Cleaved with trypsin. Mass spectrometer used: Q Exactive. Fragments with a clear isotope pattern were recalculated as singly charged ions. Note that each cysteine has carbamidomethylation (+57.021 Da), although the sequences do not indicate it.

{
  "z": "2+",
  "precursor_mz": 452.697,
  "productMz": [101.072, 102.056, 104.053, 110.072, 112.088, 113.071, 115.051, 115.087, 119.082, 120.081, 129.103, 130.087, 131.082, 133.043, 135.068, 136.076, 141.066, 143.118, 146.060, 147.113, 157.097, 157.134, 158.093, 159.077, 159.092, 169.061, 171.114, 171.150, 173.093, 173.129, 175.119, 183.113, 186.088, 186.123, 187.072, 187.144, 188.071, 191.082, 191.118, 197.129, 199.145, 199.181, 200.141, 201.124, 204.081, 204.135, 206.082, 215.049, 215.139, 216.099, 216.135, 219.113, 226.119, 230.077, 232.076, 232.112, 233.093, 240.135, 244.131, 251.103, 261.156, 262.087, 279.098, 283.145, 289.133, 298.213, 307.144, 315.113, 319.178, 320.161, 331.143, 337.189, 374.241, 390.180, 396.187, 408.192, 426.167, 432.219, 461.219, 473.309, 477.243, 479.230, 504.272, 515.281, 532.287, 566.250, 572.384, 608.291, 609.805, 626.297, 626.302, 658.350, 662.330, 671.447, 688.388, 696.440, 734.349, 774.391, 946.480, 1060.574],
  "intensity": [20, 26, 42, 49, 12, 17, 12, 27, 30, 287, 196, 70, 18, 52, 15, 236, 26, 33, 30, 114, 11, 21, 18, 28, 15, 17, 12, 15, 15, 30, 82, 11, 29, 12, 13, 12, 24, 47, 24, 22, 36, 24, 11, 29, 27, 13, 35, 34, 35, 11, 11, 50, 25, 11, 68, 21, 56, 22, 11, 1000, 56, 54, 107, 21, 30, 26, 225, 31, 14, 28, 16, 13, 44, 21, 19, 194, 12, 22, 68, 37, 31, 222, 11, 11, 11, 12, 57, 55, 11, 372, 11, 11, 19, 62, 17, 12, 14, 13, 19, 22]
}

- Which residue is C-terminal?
  Lysine (K).

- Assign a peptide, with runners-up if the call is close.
  DYFATCK
Confidence: 99%
Other candidates: none close

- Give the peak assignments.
  120.08 -> imm(F), 129.10 -> y(1)-H2O, 130.09 -> y(1)-NH3, 133.04 -> imm(C(cam)), 136.08 -> imm(Y), 147.11 -> y(1), 173.09 -> internal AT, 191.12 -> internal FA-CO, 219.11 -> internal FA, 251.10 -> a(2), 262.09 -> internal TC, 279.10 -> b(2), 289.13 -> y(2)-H2O, 307.14 -> y(2), 320.16 -> internal FAT, 390.18 -> y(3)-H2O, 408.19 -> y(3), 426.17 -> b(3), 461.22 -> y(4)-H2O, 479.23 -> y(4), 608.29 -> y(5)-H2O, 626.30 -> y(5)

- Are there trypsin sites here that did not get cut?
  The peptide contains none.

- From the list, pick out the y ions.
  y1, y2, y3, y4 and y5.

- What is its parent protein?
  Phosphoenolpyruvate carboxykinase (ATP), glycosomal (P13735), residues 83 to 89.

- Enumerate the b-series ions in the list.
  b2 and b3.